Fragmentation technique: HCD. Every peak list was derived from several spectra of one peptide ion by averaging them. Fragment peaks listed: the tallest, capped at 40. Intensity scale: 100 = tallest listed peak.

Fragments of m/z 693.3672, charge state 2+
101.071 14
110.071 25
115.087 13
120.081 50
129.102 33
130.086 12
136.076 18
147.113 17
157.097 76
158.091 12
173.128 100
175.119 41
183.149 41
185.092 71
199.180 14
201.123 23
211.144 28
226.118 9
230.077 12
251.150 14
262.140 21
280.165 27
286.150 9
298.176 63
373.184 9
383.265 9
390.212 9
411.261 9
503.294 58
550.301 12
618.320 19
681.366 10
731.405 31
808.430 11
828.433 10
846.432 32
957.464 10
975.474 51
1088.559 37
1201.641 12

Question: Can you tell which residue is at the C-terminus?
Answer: Arginine, symbol R.

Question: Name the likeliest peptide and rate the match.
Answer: SPLLEDIDLSGAR, 0.99

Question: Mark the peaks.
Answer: y1 at 175.119 | y4 at 390.212 | y5 at 503.294 | y6 at 618.320 | y7 at 731.405 | y8 at 846.432 | y9 at 975.474 | y10 at 1088.559 | y11 at 1201.641 | b2 at 185.092 | b3 at 298.176 | b4 at 411.261 | y1-NH3 at 158.091 | y3-NH3 at 286.150 | y4-NH3 at 373.184 | y9-H2O at 957.464 | b3-H2O at 280.165 | a2 at 157.097 | a4 at 383.265 | int LS-CO at 173.128 | int PL-CO at 183.149 | int LS at 201.123 | int PL at 211.144

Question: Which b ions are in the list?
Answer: b2, b3 and b4.

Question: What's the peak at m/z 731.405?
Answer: The ion y7 gives the peak at m/z 731.405; it corresponds to the last 7 residues (IDLSGAR), charge 1+.

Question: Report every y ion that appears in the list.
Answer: y1, y4, y5, y6, y7, y8, y9, y10 and y11.

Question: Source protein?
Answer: Cell division protein FtsZ (ftsZ, P0A9A6), residues 246 to 258.